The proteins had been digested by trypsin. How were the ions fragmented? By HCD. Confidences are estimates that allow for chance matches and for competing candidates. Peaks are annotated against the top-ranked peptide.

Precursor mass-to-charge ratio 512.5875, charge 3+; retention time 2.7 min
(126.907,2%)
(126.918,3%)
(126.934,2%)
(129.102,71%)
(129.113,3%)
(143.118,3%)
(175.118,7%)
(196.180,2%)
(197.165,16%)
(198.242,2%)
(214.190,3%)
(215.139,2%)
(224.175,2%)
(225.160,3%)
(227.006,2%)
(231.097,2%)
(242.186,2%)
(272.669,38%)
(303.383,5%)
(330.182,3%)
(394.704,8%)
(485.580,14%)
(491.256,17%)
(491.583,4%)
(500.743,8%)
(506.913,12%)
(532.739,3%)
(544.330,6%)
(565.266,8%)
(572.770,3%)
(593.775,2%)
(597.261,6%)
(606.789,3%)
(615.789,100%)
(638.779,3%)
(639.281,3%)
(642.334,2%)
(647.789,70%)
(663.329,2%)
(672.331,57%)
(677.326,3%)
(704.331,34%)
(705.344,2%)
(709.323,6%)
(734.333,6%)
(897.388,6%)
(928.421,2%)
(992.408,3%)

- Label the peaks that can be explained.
  175.118: y1, 544.330: y4, 272.669: y4²⁺, 330.182: y5²⁺, 394.704: y6²⁺, 532.739: y8²⁺, 597.261: y9²⁺, 647.789: y10²⁺, 704.331: y11²⁺, 242.186: b2, 992.408: b8, 642.334: y5-NH3, 500.743: y8-CH4SO²⁺, 565.266: y9-CH4SO²⁺, 615.789: y10-CH4SO²⁺, 638.779: y10-H2O²⁺, 639.281: y10-NH3²⁺, 672.331: y11-CH4SO²⁺, 224.175: b2-H2O, 225.160: b2-NH3, 928.421: b8-CH4SO, 214.190: a2, 491.256: precursor-CH4SO³⁺, 506.913: precursor-NH3³⁺, 129.113: immonium R

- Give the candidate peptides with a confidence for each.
  KITEM(ox)EEDNRVR
P(correct): 0.99
Other contenders: none close